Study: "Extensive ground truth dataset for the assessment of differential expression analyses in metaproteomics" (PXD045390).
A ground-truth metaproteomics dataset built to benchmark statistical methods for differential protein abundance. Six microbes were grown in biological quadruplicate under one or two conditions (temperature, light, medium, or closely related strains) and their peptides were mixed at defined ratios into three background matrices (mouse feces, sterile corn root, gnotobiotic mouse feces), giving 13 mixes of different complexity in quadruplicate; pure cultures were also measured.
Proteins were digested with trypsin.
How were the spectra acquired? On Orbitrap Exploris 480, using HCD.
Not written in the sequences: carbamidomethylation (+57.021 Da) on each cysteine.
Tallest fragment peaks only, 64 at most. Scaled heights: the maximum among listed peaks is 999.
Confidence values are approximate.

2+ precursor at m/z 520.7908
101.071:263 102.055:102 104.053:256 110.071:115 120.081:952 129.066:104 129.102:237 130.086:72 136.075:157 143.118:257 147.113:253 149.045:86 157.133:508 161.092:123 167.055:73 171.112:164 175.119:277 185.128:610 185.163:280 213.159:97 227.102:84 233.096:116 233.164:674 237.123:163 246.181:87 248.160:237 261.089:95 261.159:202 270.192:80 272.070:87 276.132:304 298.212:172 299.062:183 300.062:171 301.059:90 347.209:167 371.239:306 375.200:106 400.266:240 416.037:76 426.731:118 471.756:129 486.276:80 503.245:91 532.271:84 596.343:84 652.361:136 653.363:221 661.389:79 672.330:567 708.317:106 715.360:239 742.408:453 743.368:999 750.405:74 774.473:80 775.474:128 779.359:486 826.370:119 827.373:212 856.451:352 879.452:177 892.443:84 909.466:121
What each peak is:
  175.119 y1
  371.239 y3
  672.330 y6
  743.368 y7
  856.451 y8
  185.128 b2
  298.212 b3
  157.133 a2
  102.055 imm E
Ranking:
* ALIAGEDPVR: 0.99
PTMs: none; Chemical formula: C45H77N13O15; Monoisotopic mass: 1039.5662 Da; Cleavages seen: 5 of 9